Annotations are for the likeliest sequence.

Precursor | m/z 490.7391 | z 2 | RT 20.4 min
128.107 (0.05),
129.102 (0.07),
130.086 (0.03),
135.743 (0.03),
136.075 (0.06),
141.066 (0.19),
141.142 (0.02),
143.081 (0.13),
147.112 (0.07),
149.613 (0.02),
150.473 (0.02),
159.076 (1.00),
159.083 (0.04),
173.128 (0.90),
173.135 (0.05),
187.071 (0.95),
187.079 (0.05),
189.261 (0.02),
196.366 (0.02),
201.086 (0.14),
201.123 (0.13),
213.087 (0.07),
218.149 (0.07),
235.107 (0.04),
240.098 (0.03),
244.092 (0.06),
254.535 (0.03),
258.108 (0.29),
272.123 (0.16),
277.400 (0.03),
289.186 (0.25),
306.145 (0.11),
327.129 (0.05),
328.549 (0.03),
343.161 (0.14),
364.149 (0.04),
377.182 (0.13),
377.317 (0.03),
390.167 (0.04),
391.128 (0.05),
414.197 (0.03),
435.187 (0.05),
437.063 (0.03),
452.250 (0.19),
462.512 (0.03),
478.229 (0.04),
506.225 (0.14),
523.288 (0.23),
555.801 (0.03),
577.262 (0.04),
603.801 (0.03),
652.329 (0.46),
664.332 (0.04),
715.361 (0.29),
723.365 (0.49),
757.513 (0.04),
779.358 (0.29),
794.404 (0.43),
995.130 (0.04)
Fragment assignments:
ion	m/z
y1	147.112
y2	218.149
y3	289.186
y4	452.250
y5	523.288
y6	652.329
y7	723.365
y8	794.404
b2	187.071
b3	258.108
y1-H2O	129.102
y1-NH3	130.086
y2-NH3	201.123
b3-H2O	240.098
a2	159.076
int(AA)	143.081
int(AE)	201.086
int(AY)	235.107
int(AAE)	272.123
int(AYA)	306.145
int(AAAE)	343.161
int(EAY)	364.149
int(AYAA)	377.182
int(AEAY)	435.187
imm(Y)	136.075
Potential peptides:
1) DAAAEAYAAK - 99%
Formula: C42H65N11O16 | Theoretical neutral mass: 979.4611 Da | Mass error: +2.6 ppm | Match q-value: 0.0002 | Order taken from the database: D1-A2

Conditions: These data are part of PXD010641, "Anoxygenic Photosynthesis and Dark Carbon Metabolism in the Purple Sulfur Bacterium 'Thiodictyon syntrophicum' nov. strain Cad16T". Sample organism: Candidatus Thiodictyon syntrophicum str. Cad16. Conditions of this sample: strain: Cad16T; genome: GCA_002813775.1; material: cells from in situ dialysis bag culture; medium: autotrophic Pfennig's medium II; setting: Lake Cadagno chemocline, in situ. The proteins were cleaved with trypsin. Fragmentation by HCD; spectra measured on Q Exactive.